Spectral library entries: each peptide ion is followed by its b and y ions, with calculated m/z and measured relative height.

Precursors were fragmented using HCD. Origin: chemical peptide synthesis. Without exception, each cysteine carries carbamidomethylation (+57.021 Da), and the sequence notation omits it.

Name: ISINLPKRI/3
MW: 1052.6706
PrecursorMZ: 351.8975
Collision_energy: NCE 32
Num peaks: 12
201.123 24 b2
257.179 4 y4++
288.203 4 y2
313.721 3 y5++
370.742 10 y6++
416.298 4 y3
427.285 4 y7++
428.250 1 b4
470.801 11 y8++
513.351 100 y4
626.435 26 y5
740.478 75 y6

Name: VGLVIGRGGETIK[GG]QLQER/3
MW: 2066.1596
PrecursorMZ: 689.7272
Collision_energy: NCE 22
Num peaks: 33
157.097 3 b2
175.119 6 y1
270.181 28 b3
304.162 6 y2
369.250 21 b4
432.220 14 y3
458.254 19 y6++
469.775 1 b10++
482.334 7 b5
514.796 9 y7++
520.298 6 b11++
545.304 15 y4
565.320 9 y8++
576.840 3 b12++
673.363 30 y5
686.863 3 y11++
695.456 3 b7
697.909 21 b13++
761.939 8 b14++
764.913 4 y12++
793.424 64 y13++
818.481 9 b15++
849.966 100 y14++
882.510 6 b16++
899.500 58 y15++
915.501 23 y6
938.542 9 b10
947.031 5 b17++
956.042 8 y16++
984.553 30 y17++
1028.585 2 y7
1039.589 9 b11
1152.674 12 b12

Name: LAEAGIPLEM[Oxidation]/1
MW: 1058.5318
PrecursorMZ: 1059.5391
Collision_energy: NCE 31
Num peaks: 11
166.053 2 y1
185.128 1 b2
295.096 14 y2
314.171 2 b3
385.208 1 b4
408.180 5 y3
442.230 12 b5
505.233 100 y4
555.314 3 b6
618.317 2 y5
652.366 1 b7

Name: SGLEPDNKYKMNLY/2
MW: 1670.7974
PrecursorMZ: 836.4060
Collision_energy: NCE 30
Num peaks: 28
145.061 6 b2
182.081 8 y1
258.145 100 b3
295.165 16 y2
387.187 44 b4
409.208 4 y3
537.276 5 y8++
540.249 5 y4
594.790 6 y9++
599.267 3 b6
632.306 7 b11++
643.316 54 y10++
668.344 16 y5
689.327 7 b12++
707.837 4 y11++
713.310 4 b7
745.869 12 b13++
831.407 11 y6
841.405 6 b8
959.502 6 y7
1004.468 9 b9
1073.545 10 y8
1132.563 7 b10
1188.572 4 y9
1263.604 4 b11
1285.625 53 y10
1377.647 3 b12
1414.667 3 y11

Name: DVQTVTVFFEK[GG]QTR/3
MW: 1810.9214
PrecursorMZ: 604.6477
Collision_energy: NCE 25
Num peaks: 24
175.119 11 y1
215.103 65 b2
276.167 13 y2
323.685 4 y4++
343.161 22 b3
388.206 9 y5++
404.225 18 y3
444.209 13 b4
461.741 25 y6++
535.275 54 y7++
543.277 6 b5
584.809 29 y8++
635.333 62 y9++
646.363 24 y4
684.867 33 y10++
735.391 93 y11++
775.406 36 y5
799.420 100 y12++
922.474 58 y6
1037.530 4 b9
1069.542 90 y7
1168.611 17 y8
1269.659 25 y9
1368.727 7 y10

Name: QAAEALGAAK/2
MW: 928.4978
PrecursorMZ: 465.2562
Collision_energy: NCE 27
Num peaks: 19
147.113 15 y1
200.103 18 b2
218.150 21 y2
230.150 1 y5++
271.140 7 b3
289.187 8 y3
330.190 2 y7++
346.208 59 y4
365.708 11 y8++
400.183 2 b4
401.227 1 y9++
459.293 50 y5
471.220 1 b5
530.330 100 y6
584.304 2 b6
659.372 48 y7
730.409 79 y8
783.400 3 b9
801.446 17 y9

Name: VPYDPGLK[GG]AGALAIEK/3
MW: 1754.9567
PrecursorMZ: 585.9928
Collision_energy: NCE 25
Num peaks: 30
147.113 5 y1
197.128 10 b2
276.155 7 y2
360.192 2 b3
386.732 2 y8++
389.239 5 y3
460.277 8 y4
475.219 36 b4
492.761 13 b8++
507.801 35 y9++
528.280 7 b9++
556.790 1 b10++
564.343 5 y10++
572.271 1 b5
573.361 12 y5
592.309 3 b11++
629.293 8 b6
641.380 100 y12++
644.398 10 y6
648.851 2 b12++
684.370 2 b13++
698.893 9 y13++
701.419 69 y7
742.377 38 b7
772.456 80 y8
780.425 22 y14++
828.951 51 y15++
984.515 3 b8
1014.594 6 y9
1281.753 2 y12

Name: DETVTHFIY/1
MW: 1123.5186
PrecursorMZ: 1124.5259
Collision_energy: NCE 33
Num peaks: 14
245.077 13 b2
295.165 1 y2
346.124 34 b3
442.234 3 y3
445.193 11 b4
546.241 28 b5
579.293 35 y4
680.340 15 y5
683.299 87 b6
779.409 2 y6
830.368 100 b7
880.456 3 y7
943.452 32 b8
1009.499 2 y8

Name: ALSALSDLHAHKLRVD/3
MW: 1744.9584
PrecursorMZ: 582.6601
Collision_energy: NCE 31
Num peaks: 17
185.128 21 b2
272.160 9 b3
343.198 3 b4
389.214 3 y3
488.278 5 y8++
502.298 4 y4
544.820 12 y9++
602.333 6 y10++
630.393 4 y5
645.849 35 y11++
702.391 35 y12++
737.910 21 y13++
767.452 7 y6
781.426 100 y14++
837.968 1 y15++
838.489 7 y7
975.548 3 y8

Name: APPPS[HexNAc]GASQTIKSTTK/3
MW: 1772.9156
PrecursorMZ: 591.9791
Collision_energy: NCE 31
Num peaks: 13
147.113 3 y1
169.097 54 b2
248.160 2 y2
266.150 9 b3
349.208 3 y3
436.240 9 y4
564.335 8 y5
677.419 3 y6
754.894 4 y13++
778.467 5 y7
803.420 100 y14++
993.557 3 y9
1121.616 2 y11

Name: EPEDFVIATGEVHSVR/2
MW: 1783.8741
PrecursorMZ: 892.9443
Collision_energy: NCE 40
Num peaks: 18
175.119 71 y1
227.103 18 b2
274.187 6 y2
361.219 15 y3
471.172 6 b4
498.278 22 y4
597.347 32 y5
618.241 7 b5
717.309 4 b6
726.389 6 y6
783.411 25 y7
884.458 46 y8
955.496 90 y9
1068.580 100 y10
1167.648 35 y11
1314.716 12 y12
1429.743 7 y13
1558.786 4 y14